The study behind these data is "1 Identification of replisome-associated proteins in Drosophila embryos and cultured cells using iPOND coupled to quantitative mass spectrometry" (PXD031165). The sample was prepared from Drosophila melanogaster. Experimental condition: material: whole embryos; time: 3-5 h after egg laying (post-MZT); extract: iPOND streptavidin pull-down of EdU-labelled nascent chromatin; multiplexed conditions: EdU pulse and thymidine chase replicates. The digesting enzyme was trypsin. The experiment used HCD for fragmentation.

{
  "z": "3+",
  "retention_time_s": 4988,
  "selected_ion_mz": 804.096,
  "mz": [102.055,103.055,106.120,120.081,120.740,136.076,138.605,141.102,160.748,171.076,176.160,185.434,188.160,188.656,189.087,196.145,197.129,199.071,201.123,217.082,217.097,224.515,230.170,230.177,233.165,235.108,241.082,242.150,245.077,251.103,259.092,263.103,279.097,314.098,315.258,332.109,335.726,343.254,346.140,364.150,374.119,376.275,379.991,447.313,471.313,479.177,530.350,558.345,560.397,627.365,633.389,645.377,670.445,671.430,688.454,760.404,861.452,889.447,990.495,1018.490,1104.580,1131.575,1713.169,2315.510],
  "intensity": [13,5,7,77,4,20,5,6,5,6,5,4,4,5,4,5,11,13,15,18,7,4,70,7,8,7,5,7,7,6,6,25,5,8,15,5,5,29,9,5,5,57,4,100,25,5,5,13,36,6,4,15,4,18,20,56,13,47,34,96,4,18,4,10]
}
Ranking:
1) [TMT6plex]-LQSSDEEIFDTDIQIAK[TMT6plex], very strong, 99%
Modifications: a TMT 6/10/11-plex tag on the N-terminus and a TMT 6/10/11-plex tag on K17 | Molecular formula: C100[13C]8H174N22[15N]2O37 | Calculated mass: 2409.2681 Da | Explained intensity: 84% | Cleavages seen: 12 of 16 | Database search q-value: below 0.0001 | Source protein: GEO01111p1 (SkpA, O77430) | Location: 6-22 | Protein's organism: Drosophila melanogaster | Order taken from the database: F9-I13
Fragment assignments: y1 = 376.275 | y2 = 447.313 | y3 = 560.397 | y4 = 688.454 | b1 = 343.254 | b2 = 471.313 | b3 = 558.345 | b4 = 645.377 | b5 = 760.404 | b6 = 889.447 | b7 = 1018.490 | b8 = 1131.575 | y4-18 = 670.445 | y4-17 = 671.430 | b4-18 = 627.365 | a1 = 315.258 | a3 = 530.350 | a6 = 861.452 | a7 = 990.495 | internal DT-28 = 189.087 | internal DT-18 = 199.071 | internal DT = 217.082 | internal FD-28 = 235.108 | internal EE-18 = 241.082 | internal IQ = 242.150 | internal DE = 245.077 | internal EE = 259.092 | internal FD = 263.103 | internal SDE-18 = 314.098 | internal SDE = 332.109 | internal FDT-18 = 346.140 | internal FDT = 364.150 | internal DEE = 374.119 | internal FDTD = 479.177 | imm. E = 102.055 | imm. F = 120.081 | whole tag = 230.170